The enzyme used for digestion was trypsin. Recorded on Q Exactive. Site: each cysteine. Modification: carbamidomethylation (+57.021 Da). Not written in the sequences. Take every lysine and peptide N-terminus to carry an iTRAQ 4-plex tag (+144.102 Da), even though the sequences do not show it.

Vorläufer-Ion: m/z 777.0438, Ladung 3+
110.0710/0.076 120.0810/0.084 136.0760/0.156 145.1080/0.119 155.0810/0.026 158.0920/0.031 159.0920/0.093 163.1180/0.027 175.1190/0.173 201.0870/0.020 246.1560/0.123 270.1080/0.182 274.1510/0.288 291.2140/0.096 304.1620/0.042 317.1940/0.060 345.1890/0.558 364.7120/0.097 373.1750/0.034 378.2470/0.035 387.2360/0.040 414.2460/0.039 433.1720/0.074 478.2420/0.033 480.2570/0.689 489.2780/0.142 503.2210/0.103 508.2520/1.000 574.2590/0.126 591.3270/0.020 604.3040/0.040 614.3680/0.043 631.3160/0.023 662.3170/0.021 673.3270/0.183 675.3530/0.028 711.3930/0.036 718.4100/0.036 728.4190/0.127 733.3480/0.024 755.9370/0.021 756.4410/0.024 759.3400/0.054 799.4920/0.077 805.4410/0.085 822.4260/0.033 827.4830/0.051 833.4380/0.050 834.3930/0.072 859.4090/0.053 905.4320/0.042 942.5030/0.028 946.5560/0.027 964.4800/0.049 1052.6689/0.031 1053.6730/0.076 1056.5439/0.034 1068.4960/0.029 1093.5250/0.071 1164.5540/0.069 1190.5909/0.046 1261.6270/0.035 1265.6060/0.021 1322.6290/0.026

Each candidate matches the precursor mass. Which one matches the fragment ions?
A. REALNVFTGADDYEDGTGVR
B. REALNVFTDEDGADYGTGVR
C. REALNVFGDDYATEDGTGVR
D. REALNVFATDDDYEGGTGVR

The answer is C, REALNVFGDDYATEDGTGVR.

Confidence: 99%
Explained peaks:
175.12  y1
136.08  imm Y
489.28  y5
728.42  b5
145.11  whole tag
364.71  b5²⁺
120.08  imm F
799.49  a6
834.39  y8
827.48  b6
614.37  b4
905.43  y9
604.30  y6
414.25  b6²⁺
711.39  b5-NH3
1261.63  b10
158.09  y1-NH3
1068.50  y10
733.35  y7
631.32  b10²⁺